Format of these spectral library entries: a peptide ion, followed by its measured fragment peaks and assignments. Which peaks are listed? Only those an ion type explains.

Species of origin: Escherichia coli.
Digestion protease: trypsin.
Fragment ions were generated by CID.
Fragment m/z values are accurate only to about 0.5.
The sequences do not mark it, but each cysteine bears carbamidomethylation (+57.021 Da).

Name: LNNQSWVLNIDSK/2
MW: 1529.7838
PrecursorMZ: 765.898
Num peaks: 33
234.22 11 y2
349.18 28 y3
462.22 24 y4
470.16 14 b4
557.29 13 b5
576.33 69 y5
577.21 12 y5 M+1
652.48 30 y11^2
689.34 100 y6
690.38 24 y6 M+1
709.34 20 y12^2
726.27 18 b6-17
743.30 14 b6
756.79 24 p-18^2
788.42 80 y7
789.43 22 y7 M+1
825.38 28 b7-17
842.40 24 b7
938.52 28 b8-17
955.53 19 b8
974.52 55 y8
975.57 20 y8 M+1
1061.56 70 y9
1062.63 25 y9 M+1
1069.50 12 b9
1165.62 16 b10-17
1182.69 30 b10
1183.64 16 b10 M+1
1189.65 12 y10
1297.71 30 b11
1298.66 11 b11 M+1
1303.63 21 y11
1304.66 12 y11 M+1
Confidence in the match: 0.99